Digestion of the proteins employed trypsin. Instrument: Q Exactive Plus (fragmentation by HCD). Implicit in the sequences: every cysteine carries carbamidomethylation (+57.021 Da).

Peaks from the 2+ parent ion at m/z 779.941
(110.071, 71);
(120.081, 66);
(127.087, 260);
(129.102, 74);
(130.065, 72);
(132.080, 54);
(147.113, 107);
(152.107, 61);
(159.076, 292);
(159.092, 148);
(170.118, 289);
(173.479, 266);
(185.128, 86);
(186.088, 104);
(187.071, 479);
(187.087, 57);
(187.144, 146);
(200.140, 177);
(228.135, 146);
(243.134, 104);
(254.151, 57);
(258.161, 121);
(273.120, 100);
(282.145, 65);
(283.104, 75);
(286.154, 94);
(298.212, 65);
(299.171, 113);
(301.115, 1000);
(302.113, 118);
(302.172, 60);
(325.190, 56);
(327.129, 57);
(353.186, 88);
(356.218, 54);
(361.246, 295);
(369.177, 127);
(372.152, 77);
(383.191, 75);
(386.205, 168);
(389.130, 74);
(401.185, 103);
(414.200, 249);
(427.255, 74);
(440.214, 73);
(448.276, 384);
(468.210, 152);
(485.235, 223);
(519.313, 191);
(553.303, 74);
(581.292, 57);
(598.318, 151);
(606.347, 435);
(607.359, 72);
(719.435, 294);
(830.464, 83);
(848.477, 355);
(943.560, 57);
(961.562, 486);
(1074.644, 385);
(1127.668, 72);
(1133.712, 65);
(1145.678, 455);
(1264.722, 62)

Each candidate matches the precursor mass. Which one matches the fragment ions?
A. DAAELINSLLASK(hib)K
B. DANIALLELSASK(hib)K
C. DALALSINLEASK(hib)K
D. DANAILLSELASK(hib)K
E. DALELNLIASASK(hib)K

B: DANIALLELSASK(hib)K.

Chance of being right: 0.90
Peak annotations: y1-H2O at 129.10, y1 at 147.11, a2 at 159.08, IA internal at 185.13, AN internal at 186.09, b2 at 187.07, NI-CO internal at 200.14, NI internal at 228.14, LE internal at 243.13, a3 at 273.12, b3-H2O at 283.10, IAL internal at 298.21, ANI internal at 299.17, b3 at 301.12, SK(hib) internal at 302.17, LLE internal at 356.22, y2 at 361.25, a4 at 386.21, b4 at 414.20, ALLE internal at 427.26, y3 at 448.28, b5-NH3 at 468.21, b5 at 485.24, y4 at 519.31, b6-NH3 at 581.29, b6 at 598.32, y5 at 606.35, y6 at 719.44, y7-H2O at 830.46, y7 at 848.48, y8 at 961.56, y9 at 1074.64, y10-H2O at 1127.67, y10 at 1145.68